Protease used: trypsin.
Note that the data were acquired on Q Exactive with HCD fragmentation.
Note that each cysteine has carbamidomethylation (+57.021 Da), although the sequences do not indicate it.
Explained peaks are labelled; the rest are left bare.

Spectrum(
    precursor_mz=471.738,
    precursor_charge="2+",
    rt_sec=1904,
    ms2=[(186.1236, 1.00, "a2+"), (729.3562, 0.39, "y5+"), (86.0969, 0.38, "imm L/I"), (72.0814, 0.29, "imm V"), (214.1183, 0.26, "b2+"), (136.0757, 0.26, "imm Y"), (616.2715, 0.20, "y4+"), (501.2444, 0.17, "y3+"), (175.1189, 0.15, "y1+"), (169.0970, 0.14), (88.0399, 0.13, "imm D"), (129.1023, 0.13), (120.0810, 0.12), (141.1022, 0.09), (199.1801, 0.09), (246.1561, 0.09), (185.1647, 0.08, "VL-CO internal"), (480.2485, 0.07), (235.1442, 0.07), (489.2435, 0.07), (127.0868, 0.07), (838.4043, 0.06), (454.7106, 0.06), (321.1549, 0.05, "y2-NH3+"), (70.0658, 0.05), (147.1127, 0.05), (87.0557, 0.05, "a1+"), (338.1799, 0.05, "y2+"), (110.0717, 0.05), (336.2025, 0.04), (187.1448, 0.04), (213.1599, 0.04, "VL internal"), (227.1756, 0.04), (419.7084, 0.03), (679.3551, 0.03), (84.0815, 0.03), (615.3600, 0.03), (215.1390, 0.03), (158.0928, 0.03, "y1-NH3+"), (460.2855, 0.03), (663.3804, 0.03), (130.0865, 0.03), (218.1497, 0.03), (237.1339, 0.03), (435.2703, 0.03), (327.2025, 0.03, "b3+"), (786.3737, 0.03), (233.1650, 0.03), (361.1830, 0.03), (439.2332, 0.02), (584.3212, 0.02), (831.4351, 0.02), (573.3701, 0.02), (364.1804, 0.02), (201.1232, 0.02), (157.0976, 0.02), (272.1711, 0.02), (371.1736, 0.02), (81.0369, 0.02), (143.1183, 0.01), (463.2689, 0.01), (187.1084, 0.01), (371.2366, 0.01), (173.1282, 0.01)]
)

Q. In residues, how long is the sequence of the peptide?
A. The peptide is 7 residues long.

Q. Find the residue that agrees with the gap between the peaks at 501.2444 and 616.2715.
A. The gap comes to 115.0271. The residue that fits is aspartate (D), residue mass 115.0269.

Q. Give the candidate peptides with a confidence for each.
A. NVLDYYR
How sure: 0.95

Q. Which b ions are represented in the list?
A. b2 and b3.

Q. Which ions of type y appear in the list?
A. y1, y2, y3, y4 and y5.

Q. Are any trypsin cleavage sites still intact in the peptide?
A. Zero missed sites.

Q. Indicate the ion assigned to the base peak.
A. You are looking at a2+ at m/z 186.1236, which corresponds to the first 2 residues (NV), charge 1+, minus CO.